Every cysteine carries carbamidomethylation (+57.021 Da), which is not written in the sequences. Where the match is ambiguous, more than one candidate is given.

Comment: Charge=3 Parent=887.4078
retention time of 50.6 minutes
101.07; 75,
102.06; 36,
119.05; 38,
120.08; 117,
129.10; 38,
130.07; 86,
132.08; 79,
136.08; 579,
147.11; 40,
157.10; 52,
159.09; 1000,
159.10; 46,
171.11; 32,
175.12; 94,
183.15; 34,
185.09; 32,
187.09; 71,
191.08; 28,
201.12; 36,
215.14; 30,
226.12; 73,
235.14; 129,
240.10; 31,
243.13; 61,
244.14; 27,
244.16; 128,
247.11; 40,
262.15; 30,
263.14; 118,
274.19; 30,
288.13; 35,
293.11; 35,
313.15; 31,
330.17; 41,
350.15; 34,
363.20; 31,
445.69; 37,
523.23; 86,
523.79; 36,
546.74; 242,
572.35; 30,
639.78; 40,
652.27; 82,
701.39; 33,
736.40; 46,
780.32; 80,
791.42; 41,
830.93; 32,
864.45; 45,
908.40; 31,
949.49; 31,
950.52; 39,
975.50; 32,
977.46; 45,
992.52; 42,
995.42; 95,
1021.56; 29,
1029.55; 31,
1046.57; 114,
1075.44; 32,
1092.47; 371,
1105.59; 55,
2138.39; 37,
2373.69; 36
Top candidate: YVLGEQTWIEYWPSQQECTSR 99%
Molecular formula: C119H170N30O38S; Calculated mass: 2659.2013 Da; Precursor error: +0.1 ppm; Bonds covered: 12 of 20; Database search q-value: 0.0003; Neutral mass: 2659.202 Da
Labelled peaks: 101.07 (immonium Q), 102.06 (immonium E), 136.08 (immonium Y), 157.10 (internal PS-CO), 159.09 (immonium W), 171.11 (internal LG), 175.12 (y1), 185.09 (internal PS), 215.14 (internal IE-CO), 235.14 (a2), 243.13 (internal IE), 244.14 (y2-H2O), 262.15 (y2), 263.14 (b2), 288.13 (internal TW), 293.11 (internal EY), 313.15 (internal PSQ), 350.15 (internal YW), 363.20 (y3), 445.69 (y7-H2O 2+), 523.23 (y4), 546.74 (y9 2+), 639.78 (y10 2+), 652.27 (y5), 780.32 (y6), 908.40 (y7), 977.46 (b8), 995.42 (y8), 1075.44 (y9-NH3), 1092.47 (y9)

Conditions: Sample origin: Salmo salar. Recorded for this sample: material: blood serum. Digestion enzyme: trypsin. Spectra were recorded on Q Exactive using HCD fragmentation.